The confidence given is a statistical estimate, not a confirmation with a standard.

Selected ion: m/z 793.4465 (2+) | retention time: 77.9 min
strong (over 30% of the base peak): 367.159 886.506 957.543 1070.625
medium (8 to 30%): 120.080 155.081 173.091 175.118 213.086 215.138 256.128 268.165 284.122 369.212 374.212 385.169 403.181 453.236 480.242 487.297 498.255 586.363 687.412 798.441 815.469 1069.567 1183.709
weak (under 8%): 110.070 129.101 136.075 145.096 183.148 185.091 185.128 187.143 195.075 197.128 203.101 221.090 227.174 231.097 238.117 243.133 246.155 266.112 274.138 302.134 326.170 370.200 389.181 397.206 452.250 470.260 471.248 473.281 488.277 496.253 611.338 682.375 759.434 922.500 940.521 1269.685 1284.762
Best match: ETATLLAAQTVLGAAR
Posterior probability: 0.99
Calculated monoisotopic mass: 1584.8835 Da
Intensity explained: 70%
Backbone bonds with an ion: 13 of 15
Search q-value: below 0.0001
Organism: Nitrospira moscoviensis
Order taken from the database: E1-T2, G13-A14
Annotated peaks: 145.096 is internal TA-28, 155.081 is internal TA-18, 173.091 is internal TA, 175.118 is y1, 185.128 is internal LA, 187.143 is internal TL-28, 197.128 is internal TL-18, 203.101 is a2, 213.086 is b2-18, 215.138 is internal TL, 227.174 is internal LL, 231.097 is b2, 246.155 is y2, 274.138 is a3, 284.122 is b3-18, 302.134 is b3, 374.212 is y4, 385.169 is b4-18, 403.181 is b4, 487.297 is y5, 498.255 is b5-18, 586.363 is y6, 611.338 is b6-18, 682.375 is b7-18, 687.412 is y7, 798.441 is y8-17, 815.469 is y8, 886.506 is y9, 940.521 is y10-17, 957.543 is y10, 1070.625 is y11, 1183.709 is y12, 1284.762 is y13

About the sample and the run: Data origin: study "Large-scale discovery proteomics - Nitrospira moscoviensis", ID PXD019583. Sample species: Nitrospira moscoviensis. The sample: run type: fraction series; strain: M-1; genome: NZ_CP011801.1; material: cells; medium: NOB mineral salts medium with nitrite; setting: membrane bioreactor, steady state; extract: soluble protein fraction, high pH reversed-phase fractionated; fraction: high pH fraction 6. Proteolytic enzyme: trypsin. The instrument was Q Exactive.